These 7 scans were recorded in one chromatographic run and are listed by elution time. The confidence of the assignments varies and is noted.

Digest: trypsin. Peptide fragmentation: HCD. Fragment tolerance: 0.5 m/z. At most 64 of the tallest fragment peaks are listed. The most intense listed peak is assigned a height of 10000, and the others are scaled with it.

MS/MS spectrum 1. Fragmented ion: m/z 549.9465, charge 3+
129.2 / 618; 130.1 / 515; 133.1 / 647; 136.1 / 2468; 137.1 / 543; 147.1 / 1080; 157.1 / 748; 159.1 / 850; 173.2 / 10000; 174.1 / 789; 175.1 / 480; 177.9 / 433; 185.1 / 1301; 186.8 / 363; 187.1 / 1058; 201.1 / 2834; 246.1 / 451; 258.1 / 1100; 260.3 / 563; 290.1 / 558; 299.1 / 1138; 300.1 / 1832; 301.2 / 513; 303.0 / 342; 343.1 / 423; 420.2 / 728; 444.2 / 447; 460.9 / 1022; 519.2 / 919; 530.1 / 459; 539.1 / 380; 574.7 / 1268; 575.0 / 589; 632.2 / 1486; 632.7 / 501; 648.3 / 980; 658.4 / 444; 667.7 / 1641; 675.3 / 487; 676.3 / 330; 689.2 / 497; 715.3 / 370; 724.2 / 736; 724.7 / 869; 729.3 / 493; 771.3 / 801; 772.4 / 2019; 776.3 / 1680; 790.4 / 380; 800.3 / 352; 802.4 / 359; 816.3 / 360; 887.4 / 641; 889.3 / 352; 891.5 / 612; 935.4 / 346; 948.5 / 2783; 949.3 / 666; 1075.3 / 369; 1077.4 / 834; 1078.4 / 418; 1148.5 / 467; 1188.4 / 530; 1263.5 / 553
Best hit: SLLANAEGDQEVC(cam)IK with an M+1 precursor
Assignment confidence: moderate
Other possibilities: SLLAN(deam)AEGDQEVC(cam)IK (very weak)
Assignments for the first candidate:
129.2 / 618 ?; 130.1 / 515 ?; 133.1 / 647 ?; 136.1 / 2468 ?; 137.1 / 543 ?; 147.1 / 1080 y1; 157.1 / 748 ?; 159.1 / 850 ?; 173.2 / 10000 a2; 174.1 / 789 ?; 175.1 / 480 ?; 177.9 / 433 ?; 185.1 / 1301 ?; 186.8 / 363 ?; 187.1 / 1058 ?; 201.1 / 2834 b2; 246.1 / 451 ?; 258.1 / 1100 ?; 260.3 / 563 ?; 290.1 / 558 ?; 299.1 / 1138 ?; 300.1 / 1832 ?; 301.2 / 513 ?; 303.0 / 342 ?; 343.1 / 423 ?; 420.2 / 728 y3; 444.2 / 447 ?; 460.9 / 1022 ?; 519.2 / 919 y4; 530.1 / 459 ?; 539.1 / 380 y9^2; 574.7 / 1268 y10^2; 575.0 / 589 ?; 632.2 / 1486 y11^2; 632.7 / 501 ?; 648.3 / 980 y5; 658.4 / 444 ?; 667.7 / 1641 y12^2; 675.3 / 487 ?; 676.3 / 330 ?; 689.2 / 497 ?; 715.3 / 370 ?; 724.2 / 736 ?; 724.7 / 869 ?; 729.3 / 493 ?; 771.3 / 801 y14-H2O^2; 772.4 / 2019 ?; 776.3 / 1680 y6; 790.4 / 380 ?; 800.3 / 352 ?; 802.4 / 359 ?; 816.3 / 360 ?; 887.4 / 641 ?; 889.3 / 352 ?; 891.5 / 612 y7; 935.4 / 346 ?; 948.5 / 2783 y8; 949.3 / 666 y8+i; 1075.3 / 369 ?; 1077.4 / 834 y9; 1078.4 / 418 y9+i; 1148.5 / 467 y10; 1188.4 / 530 ?; 1263.5 / 553 ?

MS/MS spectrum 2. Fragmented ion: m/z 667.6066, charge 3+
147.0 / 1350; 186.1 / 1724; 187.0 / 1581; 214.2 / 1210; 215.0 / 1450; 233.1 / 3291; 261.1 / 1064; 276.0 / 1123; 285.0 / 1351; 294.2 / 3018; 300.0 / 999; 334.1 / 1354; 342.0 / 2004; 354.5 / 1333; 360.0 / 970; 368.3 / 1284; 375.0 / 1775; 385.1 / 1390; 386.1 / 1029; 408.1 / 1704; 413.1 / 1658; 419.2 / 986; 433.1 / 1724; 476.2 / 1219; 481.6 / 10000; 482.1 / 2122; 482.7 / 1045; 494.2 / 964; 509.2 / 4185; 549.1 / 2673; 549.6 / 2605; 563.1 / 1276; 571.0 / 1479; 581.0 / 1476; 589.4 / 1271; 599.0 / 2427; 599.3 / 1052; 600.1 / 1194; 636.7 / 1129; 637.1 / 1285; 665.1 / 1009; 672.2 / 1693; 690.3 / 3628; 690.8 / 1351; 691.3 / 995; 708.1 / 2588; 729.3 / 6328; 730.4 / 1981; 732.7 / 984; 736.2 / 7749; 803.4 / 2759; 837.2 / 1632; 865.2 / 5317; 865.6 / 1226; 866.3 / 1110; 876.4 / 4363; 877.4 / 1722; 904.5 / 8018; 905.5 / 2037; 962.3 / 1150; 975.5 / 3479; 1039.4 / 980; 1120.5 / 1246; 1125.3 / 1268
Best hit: C(pyrocam)AC(cam)SHHEPYFGYSGAFK
Assignment confidence: moderate
Assignments:
147.0 / 1350 y1; 186.1 / 1724 ?; 187.0 / 1581 ?; 214.2 / 1210 ?; 215.0 / 1450 b2; 233.1 / 3291 ?; 261.1 / 1064 ?; 276.0 / 1123 ?; 285.0 / 1351 ?; 294.2 / 3018 y2; 300.0 / 999 b5^2; 334.1 / 1354 ?; 342.0 / 2004 ?; 354.5 / 1333 ?; 360.0 / 970 ?; 368.3 / 1284 ?; 375.0 / 1775 b3; 385.1 / 1390 ?; 386.1 / 1029 ?; 408.1 / 1704 ?; 413.1 / 1658 ?; 419.2 / 986 ?; 433.1 / 1724 b7^2; 476.2 / 1219 ?; 481.6 / 10000 b8^2; 482.1 / 2122 ?; 482.7 / 1045 ?; 494.2 / 964 ?; 509.2 / 4185 y5; 549.1 / 2673 ?; 549.6 / 2605 ?; 563.1 / 1276 b9^2; 571.0 / 1479 ?; 581.0 / 1476 ?; 589.4 / 1271 ?; 599.0 / 2427 b5; 599.3 / 1052 ?; 600.1 / 1194 ?; 636.7 / 1129 ?; 637.1 / 1285 b10^2; 665.1 / 1009 b11^2; 672.2 / 1693 y6; 690.3 / 3628 ?; 690.8 / 1351 ?; 691.3 / 995 ?; 708.1 / 2588 a6; 729.3 / 6328 y7; 730.4 / 1981 y7+i; 732.7 / 984 ?; 736.2 / 7749 b6; 803.4 / 2759 ?; 837.2 / 1632 ?; 865.2 / 5317 b7; 865.6 / 1226 ?; 866.3 / 1110 ?; 876.4 / 4363 y8; 877.4 / 1722 y8+i; 904.5 / 8018 ?; 905.5 / 2037 ?; 962.3 / 1150 b8; 975.5 / 3479 ?; 1039.4 / 980 y9; 1120.5 / 1246 ?; 1125.3 / 1268 b9

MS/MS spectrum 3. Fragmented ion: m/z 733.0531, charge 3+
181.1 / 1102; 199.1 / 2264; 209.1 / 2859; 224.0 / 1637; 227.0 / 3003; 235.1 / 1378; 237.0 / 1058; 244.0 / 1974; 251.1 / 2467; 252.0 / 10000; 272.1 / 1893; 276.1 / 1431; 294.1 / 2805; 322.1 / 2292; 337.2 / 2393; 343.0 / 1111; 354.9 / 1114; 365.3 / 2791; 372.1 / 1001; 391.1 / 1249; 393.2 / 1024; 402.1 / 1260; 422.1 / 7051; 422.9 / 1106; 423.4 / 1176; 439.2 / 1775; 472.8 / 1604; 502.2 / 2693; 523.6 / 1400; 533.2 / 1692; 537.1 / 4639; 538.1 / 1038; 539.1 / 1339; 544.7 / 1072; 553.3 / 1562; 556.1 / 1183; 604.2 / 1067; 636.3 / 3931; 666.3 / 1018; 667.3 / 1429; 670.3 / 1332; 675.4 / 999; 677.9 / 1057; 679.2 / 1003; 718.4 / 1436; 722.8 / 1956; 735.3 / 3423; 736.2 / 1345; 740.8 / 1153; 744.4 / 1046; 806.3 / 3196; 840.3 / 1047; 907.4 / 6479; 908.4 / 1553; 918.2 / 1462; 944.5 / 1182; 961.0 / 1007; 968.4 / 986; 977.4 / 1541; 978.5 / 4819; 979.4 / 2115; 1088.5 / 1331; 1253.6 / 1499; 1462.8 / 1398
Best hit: (carb)-AHLGKPAPEFQATAVVDGAFK
Assignment confidence: weak
Assignments:
181.1 / 1102 ?; 199.1 / 2264 ?; 209.1 / 2859 ?; 224.0 / 1637 a2; 227.0 / 3003 ?; 235.1 / 1378 ?; 237.0 / 1058 ?; 244.0 / 1974 ?; 251.1 / 2467 ?; 252.0 / 10000 b2; 272.1 / 1893 ?; 276.1 / 1431 y2-H2O or b5^2; 294.1 / 2805 y2; 322.1 / 2292 ?; 337.2 / 2393 a3; 343.0 / 1111 ?; 354.9 / 1114 ?; 365.3 / 2791 y3 or b3; 372.1 / 1001 ?; 391.1 / 1249 ?; 393.2 / 1024 ?; 402.1 / 1260 ?; 422.1 / 7051 y4 or b4; 422.9 / 1106 ?; 423.4 / 1176 ?; 439.2 / 1775 ?; 472.8 / 1604 b9^2; 502.2 / 2693 ?; 523.6 / 1400 ?; 533.2 / 1692 b5-NH3; 537.1 / 4639 y5; 538.1 / 1038 y5+i; 539.1 / 1339 ?; 544.7 / 1072 y11-H2O^2; 553.3 / 1562 ?; 556.1 / 1183 ?; 604.2 / 1067 ?; 636.3 / 3931 y6; 666.3 / 1018 ?; 667.3 / 1429 ?; 670.3 / 1332 ?; 675.4 / 999 ?; 677.9 / 1057 ?; 679.2 / 1003 ?; 718.4 / 1436 b7; 722.8 / 1956 b14-H2O^2; 735.3 / 3423 y7; 736.2 / 1345 y7+i; 740.8 / 1153 y14^2; 744.4 / 1046 ?; 806.3 / 3196 y8; 840.3 / 1047 ?; 907.4 / 6479 y9; 908.4 / 1553 y9+i; 918.2 / 1462 ?; 944.5 / 1182 b9; 961.0 / 1007 ?; 968.4 / 986 ?; 977.4 / 1541 ?; 978.5 / 4819 y10; 979.4 / 2115 y10+i; 1088.5 / 1331 y11-H2O; 1253.6 / 1499 y12; 1462.8 / 1398 b14

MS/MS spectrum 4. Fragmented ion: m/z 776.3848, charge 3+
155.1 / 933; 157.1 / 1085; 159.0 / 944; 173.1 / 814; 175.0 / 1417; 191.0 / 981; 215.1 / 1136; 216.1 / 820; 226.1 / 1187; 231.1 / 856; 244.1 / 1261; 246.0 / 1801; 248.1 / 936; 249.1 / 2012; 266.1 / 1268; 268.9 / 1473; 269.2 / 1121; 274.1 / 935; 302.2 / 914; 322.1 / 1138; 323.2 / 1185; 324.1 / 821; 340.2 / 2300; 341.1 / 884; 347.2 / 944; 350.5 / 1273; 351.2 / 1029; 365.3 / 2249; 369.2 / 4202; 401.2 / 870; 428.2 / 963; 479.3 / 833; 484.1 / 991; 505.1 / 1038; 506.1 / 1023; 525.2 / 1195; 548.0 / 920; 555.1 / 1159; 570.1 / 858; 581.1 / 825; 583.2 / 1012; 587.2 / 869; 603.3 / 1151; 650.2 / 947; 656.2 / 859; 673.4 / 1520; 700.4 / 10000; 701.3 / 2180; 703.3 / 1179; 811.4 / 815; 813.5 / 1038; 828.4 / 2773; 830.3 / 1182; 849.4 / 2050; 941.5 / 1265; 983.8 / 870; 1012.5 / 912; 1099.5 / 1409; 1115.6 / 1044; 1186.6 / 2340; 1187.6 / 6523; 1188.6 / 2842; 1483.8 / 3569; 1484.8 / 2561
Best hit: (carb)-AGPAAC(cam)LC(cam)PSLSSALQPPHPPR
Assignment confidence: moderate
Assignments:
155.1 / 933 ?; 157.1 / 1085 y1-H2O; 159.0 / 944 ?; 173.1 / 814 ?; 175.0 / 1417 y1; 191.0 / 981 ?; 215.1 / 1136 ?; 216.1 / 820 ?; 226.1 / 1187 ?; 231.1 / 856 ?; 244.1 / 1261 ?; 246.0 / 1801 ?; 248.1 / 936 ?; 249.1 / 2012 ?; 266.1 / 1268 ?; 268.9 / 1473 b3; 269.2 / 1121 ?; 274.1 / 935 ?; 302.2 / 914 y5^2; 322.1 / 1138 b4-H2O; 323.2 / 1185 ?; 324.1 / 821 ?; 340.2 / 2300 b4; 341.1 / 884 ?; 347.2 / 944 ?; 350.5 / 1273 ?; 351.2 / 1029 y3-H2O; 365.3 / 2249 ?; 369.2 / 4202 y3; 401.2 / 870 ?; 428.2 / 963 ?; 479.3 / 833 ?; 484.1 / 991 ?; 505.1 / 1038 ?; 506.1 / 1023 ?; 525.2 / 1195 ?; 548.0 / 920 ?; 555.1 / 1159 ?; 570.1 / 858 ?; 581.1 / 825 ?; 583.2 / 1012 ?; 587.2 / 869 ?; 603.3 / 1151 y5; 650.2 / 947 y12^2; 656.2 / 859 a7; 673.4 / 1520 ?; 700.4 / 10000 y6; 701.3 / 2180 y6+i; 703.3 / 1179 ?; 811.4 / 815 y7-NH3; 813.5 / 1038 ?; 828.4 / 2773 y7; 830.3 / 1182 ?; 849.4 / 2050 ?; 941.5 / 1265 y8; 983.8 / 870 ?; 1012.5 / 912 y9; 1099.5 / 1409 y10; 1115.6 / 1044 ?; 1186.6 / 2340 y11; 1187.6 / 6523 ?; 1188.6 / 2842 ?; 1483.8 / 3569 y14; 1484.8 / 2561 y14+i

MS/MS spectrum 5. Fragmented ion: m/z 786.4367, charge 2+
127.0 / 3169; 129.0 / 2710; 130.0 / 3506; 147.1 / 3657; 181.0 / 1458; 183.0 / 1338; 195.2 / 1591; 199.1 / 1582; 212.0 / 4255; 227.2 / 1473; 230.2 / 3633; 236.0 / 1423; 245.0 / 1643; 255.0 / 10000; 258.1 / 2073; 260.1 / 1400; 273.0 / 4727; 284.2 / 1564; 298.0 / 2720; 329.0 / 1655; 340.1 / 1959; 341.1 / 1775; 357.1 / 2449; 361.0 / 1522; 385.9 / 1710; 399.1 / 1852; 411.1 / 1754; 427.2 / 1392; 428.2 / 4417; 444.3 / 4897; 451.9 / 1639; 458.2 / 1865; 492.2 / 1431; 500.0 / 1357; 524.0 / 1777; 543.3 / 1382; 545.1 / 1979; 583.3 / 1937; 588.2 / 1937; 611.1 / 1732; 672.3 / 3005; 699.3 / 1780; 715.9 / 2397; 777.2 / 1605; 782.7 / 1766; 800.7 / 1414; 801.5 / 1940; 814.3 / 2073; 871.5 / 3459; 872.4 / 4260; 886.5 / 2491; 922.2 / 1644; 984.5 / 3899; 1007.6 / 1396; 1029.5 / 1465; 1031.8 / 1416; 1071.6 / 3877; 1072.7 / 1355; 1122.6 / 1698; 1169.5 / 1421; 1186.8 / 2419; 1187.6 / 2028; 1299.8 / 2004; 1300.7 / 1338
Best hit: (carb)-TQLDSLAQEVALLK
Assignment confidence: strong
Precursor mass error: +1.4 ppm
Assignments:
127.0 / 3169 ?; 129.0 / 2710 y1-H2O; 130.0 / 3506 ?; 147.1 / 3657 y1; 181.0 / 1458 ?; 183.0 / 1338 ?; 195.2 / 1591 ?; 199.1 / 1582 ?; 212.0 / 4255 ?; 227.2 / 1473 ?; 230.2 / 3633 ?; 236.0 / 1423 ?; 245.0 / 1643 a2; 255.0 / 10000 b2-H2O; 258.1 / 2073 ?; 260.1 / 1400 y2; 273.0 / 4727 b2; 284.2 / 1564 ?; 298.0 / 2720 ?; 329.0 / 1655 ?; 340.1 / 1959 ?; 341.1 / 1775 ?; 357.1 / 2449 ?; 361.0 / 1522 ?; 385.9 / 1710 ?; 399.1 / 1852 ?; 411.1 / 1754 ?; 427.2 / 1392 y4-NH3 or y8-H2O^2; 428.2 / 4417 ?; 444.3 / 4897 y4; 451.9 / 1639 ?; 458.2 / 1865 ?; 492.2 / 1431 ?; 500.0 / 1357 ?; 524.0 / 1777 ?; 543.3 / 1382 y5; 545.1 / 1979 ?; 583.3 / 1937 ?; 588.2 / 1937 b5; 611.1 / 1732 ?; 672.3 / 3005 y6; 699.3 / 1780 ?; 715.9 / 2397 ?; 777.2 / 1605 ?; 782.7 / 1766 ?; 800.7 / 1414 ?; 801.5 / 1940 ?; 814.3 / 2073 ?; 871.5 / 3459 y8; 872.4 / 4260 ?; 886.5 / 2491 ?; 922.2 / 1644 ?; 984.5 / 3899 y9; 1007.6 / 1396 ?; 1029.5 / 1465 b9; 1031.8 / 1416 ?; 1071.6 / 3877 y10; 1072.7 / 1355 y10+i; 1122.6 / 1698 ?; 1169.5 / 1421 ?; 1186.8 / 2419 y11; 1187.6 / 2028 y11+i; 1299.8 / 2004 y12; 1300.7 / 1338 y12+i

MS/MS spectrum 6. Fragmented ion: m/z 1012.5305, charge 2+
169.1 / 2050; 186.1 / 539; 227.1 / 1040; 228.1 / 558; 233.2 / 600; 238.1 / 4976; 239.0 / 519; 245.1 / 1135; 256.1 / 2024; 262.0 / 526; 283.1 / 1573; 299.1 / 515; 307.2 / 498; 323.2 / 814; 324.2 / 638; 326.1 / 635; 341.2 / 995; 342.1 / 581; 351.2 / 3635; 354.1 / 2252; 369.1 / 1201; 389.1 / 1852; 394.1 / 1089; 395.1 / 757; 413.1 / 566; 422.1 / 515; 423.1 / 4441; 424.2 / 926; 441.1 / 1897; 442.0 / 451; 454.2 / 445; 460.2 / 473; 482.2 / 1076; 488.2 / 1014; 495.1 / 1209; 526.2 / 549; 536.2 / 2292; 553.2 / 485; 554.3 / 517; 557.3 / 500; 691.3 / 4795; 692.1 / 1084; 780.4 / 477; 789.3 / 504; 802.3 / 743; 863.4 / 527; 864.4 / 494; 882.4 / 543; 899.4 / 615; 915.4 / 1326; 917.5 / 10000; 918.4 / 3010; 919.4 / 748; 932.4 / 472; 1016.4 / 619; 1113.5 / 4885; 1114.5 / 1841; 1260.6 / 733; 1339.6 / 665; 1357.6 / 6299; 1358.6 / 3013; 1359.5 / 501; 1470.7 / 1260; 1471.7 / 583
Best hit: (carb)-AAPASILPFPVPEPVTSC(cam)K
Assignment confidence: strong
Precursor mass error: +0.8 ppm
Assignments:
169.1 / 2050 ?; 186.1 / 539 b2; 227.1 / 1040 ?; 228.1 / 558 ?; 233.2 / 600 ?; 238.1 / 4976 ?; 239.0 / 519 ?; 245.1 / 1135 ?; 256.1 / 2024 ?; 262.0 / 526 ?; 283.1 / 1573 b3; 299.1 / 515 ?; 307.2 / 498 y2; 323.2 / 814 ?; 324.2 / 638 ?; 326.1 / 635 a4; 341.2 / 995 ?; 342.1 / 581 ?; 351.2 / 3635 ?; 354.1 / 2252 b4; 369.1 / 1201 ?; 389.1 / 1852 ?; 394.1 / 1089 y3; 395.1 / 757 ?; 413.1 / 566 a5; 422.1 / 515 ?; 423.1 / 4441 b5-H2O; 424.2 / 926 b5-H2O+i; 441.1 / 1897 b5; 442.0 / 451 b5+i; 454.2 / 445 ?; 460.2 / 473 ?; 482.2 / 1076 ?; 488.2 / 1014 ?; 495.1 / 1209 y4; 526.2 / 549 a6; 536.2 / 2292 b6-H2O; 553.2 / 485 ?; 554.3 / 517 b6; 557.3 / 500 y10^2; 691.3 / 4795 y6; 692.1 / 1084 y6+i; 780.4 / 477 ?; 789.3 / 504 ?; 802.3 / 743 y7-H2O; 863.4 / 527 ?; 864.4 / 494 ?; 882.4 / 543 ?; 899.4 / 615 y8-H2O; 915.4 / 1326 ?; 917.5 / 10000 y8; 918.4 / 3010 y8+i; 919.4 / 748 ?; 932.4 / 472 ?; 1016.4 / 619 y9; 1113.5 / 4885 y10; 1114.5 / 1841 y10+i; 1260.6 / 733 y11; 1339.6 / 665 y12-H2O; 1357.6 / 6299 y12; 1358.6 / 3013 y12+i; 1359.5 / 501 ?; 1470.7 / 1260 y13; 1471.7 / 583 y13+i

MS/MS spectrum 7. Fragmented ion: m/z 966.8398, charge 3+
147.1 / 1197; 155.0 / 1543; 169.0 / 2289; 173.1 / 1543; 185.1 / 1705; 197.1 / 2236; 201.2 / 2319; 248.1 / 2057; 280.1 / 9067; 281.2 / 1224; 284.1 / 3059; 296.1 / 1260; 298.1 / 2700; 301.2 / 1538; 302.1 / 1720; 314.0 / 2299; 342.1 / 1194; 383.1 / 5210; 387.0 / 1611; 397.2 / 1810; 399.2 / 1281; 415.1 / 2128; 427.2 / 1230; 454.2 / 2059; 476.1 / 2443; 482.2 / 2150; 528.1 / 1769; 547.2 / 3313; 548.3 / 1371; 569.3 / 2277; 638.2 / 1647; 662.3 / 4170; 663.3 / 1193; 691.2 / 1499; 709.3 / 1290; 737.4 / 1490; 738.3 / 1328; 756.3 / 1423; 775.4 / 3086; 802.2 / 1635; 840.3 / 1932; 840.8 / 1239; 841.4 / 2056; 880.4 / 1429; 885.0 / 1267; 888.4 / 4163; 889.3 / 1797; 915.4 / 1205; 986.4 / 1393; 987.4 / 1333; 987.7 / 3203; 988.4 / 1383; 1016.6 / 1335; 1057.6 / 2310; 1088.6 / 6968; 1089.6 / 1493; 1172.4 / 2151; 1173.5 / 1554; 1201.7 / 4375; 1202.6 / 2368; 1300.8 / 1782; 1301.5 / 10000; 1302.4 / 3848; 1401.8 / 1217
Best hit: PGEVVSSVC(cam)AADEPVTVLTVILDADLTK
Assignment confidence: very strong
Precursor mass error: +1.1 ppm
Assignments:
147.1 / 1197 y1; 155.0 / 1543 b2; 169.0 / 2289 ?; 173.1 / 1543 ?; 185.1 / 1705 ?; 197.1 / 2236 ?; 201.2 / 2319 ?; 248.1 / 2057 y2; 280.1 / 9067 ?; 281.2 / 1224 ?; 284.1 / 3059 b3; 296.1 / 1260 ?; 298.1 / 2700 ?; 301.2 / 1538 ?; 302.1 / 1720 ?; 314.0 / 2299 ?; 342.1 / 1194 ?; 383.1 / 5210 b4; 387.0 / 1611 ?; 397.2 / 1810 ?; 399.2 / 1281 ?; 415.1 / 2128 ?; 427.2 / 1230 ?; 454.2 / 2059 a5; 476.1 / 2443 y4; 482.2 / 2150 b5; 528.1 / 1769 ?; 547.2 / 3313 y5; 548.3 / 1371 y5+i; 569.3 / 2277 b6; 638.2 / 1647 b7-H2O; 662.3 / 4170 y6; 663.3 / 1193 y6+i; 691.2 / 1499 ?; 709.3 / 1290 ?; 737.4 / 1490 b8-H2O; 738.3 / 1328 ?; 756.3 / 1423 ?; 775.4 / 3086 y7; 802.2 / 1635 ?; 840.3 / 1932 ?; 840.8 / 1239 ?; 841.4 / 2056 ?; 880.4 / 1429 ?; 885.0 / 1267 ?; 888.4 / 4163 y8; 889.3 / 1797 y8+i; 915.4 / 1205 b9; 986.4 / 1393 b10; 987.4 / 1333 ?; 987.7 / 3203 y9; 988.4 / 1383 ?; 1016.6 / 1335 ?; 1057.6 / 2310 ?; 1088.6 / 6968 y10; 1089.6 / 1493 y10+i; 1172.4 / 2151 b12; 1173.5 / 1554 b12+i; 1201.7 / 4375 y11; 1202.6 / 2368 y11+i; 1300.8 / 1782 y12; 1301.5 / 10000 b13; 1302.4 / 3848 b13+i; 1401.8 / 1217 y13